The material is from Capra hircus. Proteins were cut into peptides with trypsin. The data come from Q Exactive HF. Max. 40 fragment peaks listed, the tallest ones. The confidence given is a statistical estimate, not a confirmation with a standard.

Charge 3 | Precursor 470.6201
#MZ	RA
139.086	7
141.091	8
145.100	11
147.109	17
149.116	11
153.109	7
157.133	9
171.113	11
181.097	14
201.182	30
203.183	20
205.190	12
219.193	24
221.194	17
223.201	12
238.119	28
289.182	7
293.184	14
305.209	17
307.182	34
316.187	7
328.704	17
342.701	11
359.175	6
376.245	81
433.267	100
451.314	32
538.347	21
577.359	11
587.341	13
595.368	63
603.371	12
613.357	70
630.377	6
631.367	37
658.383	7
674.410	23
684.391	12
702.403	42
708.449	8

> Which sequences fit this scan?
[iTRAQ8plex]-AGPTALGSK[iTRAQ8plex]
ID confidence: firm
Could also be: none found

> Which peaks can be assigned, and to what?
451.314 (y1 +K[iTRAQ8plex]), 538.347 (y2 +S), 595.368 (y3 +G), 708.449 (y4 +L), 376.245 (b1 +[iTRAQ8plex]-A), 433.267 (b2 +G), 631.367 (b4 +PT), 702.403 (b5 +A), 577.359 (y3-H2O), 289.182 (y3-H2O++), 613.357 (b4-H2O), 684.391 (b5-H2O), 603.371 (a4), 674.410 (a5), 171.113 (internal LG), 305.209 (cleaved tag)

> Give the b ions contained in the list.
b1, b2, b4 and b5.

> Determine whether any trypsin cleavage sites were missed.
It has none.